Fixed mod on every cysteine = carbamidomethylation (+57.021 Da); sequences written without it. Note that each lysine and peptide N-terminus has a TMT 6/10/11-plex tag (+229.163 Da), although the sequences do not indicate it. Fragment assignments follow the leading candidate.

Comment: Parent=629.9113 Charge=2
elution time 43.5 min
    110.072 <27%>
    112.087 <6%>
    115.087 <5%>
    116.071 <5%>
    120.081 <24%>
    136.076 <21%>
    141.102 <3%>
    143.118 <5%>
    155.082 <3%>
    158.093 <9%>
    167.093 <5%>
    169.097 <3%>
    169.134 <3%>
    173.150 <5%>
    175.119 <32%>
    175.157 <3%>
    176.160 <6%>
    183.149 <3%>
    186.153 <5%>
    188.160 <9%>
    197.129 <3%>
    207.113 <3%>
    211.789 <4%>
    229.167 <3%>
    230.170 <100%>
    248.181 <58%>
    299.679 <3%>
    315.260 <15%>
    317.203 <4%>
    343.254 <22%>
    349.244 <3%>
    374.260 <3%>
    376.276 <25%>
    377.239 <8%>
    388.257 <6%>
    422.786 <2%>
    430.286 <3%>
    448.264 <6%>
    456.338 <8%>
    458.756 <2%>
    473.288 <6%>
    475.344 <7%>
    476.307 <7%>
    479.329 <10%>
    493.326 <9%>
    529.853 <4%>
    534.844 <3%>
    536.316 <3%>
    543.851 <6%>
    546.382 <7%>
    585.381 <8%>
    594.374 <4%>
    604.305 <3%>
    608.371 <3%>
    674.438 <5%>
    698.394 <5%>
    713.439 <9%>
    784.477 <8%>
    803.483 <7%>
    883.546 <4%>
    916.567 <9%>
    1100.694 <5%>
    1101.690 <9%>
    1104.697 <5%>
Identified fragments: 376.276 -> y1 +K; 475.344 -> y2 +V; 546.382 -> y3 +A; 674.438 -> y4 +Q; 803.483 -> y5 +E; 916.567 -> y6 +I; 343.254 -> b1 +I; 456.338 -> b2 +I; 585.381 -> b3 +E; 713.439 -> b4 +Q; 784.477 -> b5 +A; 883.546 -> b6 +V; 315.260 -> a1; 230.170 -> whole tag
Shortlist: {"IIEQAVK": "99%"}
PTMs: only the fixed ones
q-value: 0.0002
Observed mass: 1257.808 Da

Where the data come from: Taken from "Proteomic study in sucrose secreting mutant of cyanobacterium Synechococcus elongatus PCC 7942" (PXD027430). Organism of origin: Synechococcus elongatus PCC 7942 = FACHB-805. Sample conditions: strain: PCC 7942. Protease for the digest: trypsin. Instrument: Q Exactive HF.